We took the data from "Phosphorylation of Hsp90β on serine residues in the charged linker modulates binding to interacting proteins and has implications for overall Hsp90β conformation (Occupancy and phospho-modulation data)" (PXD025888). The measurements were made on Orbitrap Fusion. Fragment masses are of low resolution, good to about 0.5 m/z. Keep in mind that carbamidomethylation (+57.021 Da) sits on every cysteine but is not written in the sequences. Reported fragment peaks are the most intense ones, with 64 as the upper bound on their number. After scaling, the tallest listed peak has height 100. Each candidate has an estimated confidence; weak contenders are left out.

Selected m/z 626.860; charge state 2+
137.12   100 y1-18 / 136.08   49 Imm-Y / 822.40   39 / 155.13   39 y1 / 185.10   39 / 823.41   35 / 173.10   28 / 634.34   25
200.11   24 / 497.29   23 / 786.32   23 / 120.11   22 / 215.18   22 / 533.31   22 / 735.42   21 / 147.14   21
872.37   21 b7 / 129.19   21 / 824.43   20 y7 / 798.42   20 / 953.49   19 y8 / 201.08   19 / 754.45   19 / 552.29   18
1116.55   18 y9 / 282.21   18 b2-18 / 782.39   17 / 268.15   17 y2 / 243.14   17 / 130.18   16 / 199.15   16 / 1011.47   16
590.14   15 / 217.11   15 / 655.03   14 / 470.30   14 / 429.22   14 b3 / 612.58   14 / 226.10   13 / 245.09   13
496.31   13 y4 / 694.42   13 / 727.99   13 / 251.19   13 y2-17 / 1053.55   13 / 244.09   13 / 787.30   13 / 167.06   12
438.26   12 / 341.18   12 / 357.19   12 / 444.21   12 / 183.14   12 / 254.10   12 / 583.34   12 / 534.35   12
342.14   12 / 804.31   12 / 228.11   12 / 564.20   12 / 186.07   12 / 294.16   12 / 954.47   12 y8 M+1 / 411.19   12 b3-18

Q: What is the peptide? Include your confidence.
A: K(+8.01)YETVQDILK(+8.01)
Assignment confidence: 99%

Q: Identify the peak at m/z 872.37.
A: The m/z 872.37 peak is b7, meaning the first 7 residues (KYETVQD), charge 1+.

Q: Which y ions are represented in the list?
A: y1, y2, y4, y7, y8 and y9.

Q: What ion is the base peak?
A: m/z 137.12, ion y1-18, the last residue (K), charge 1+ after loss of water.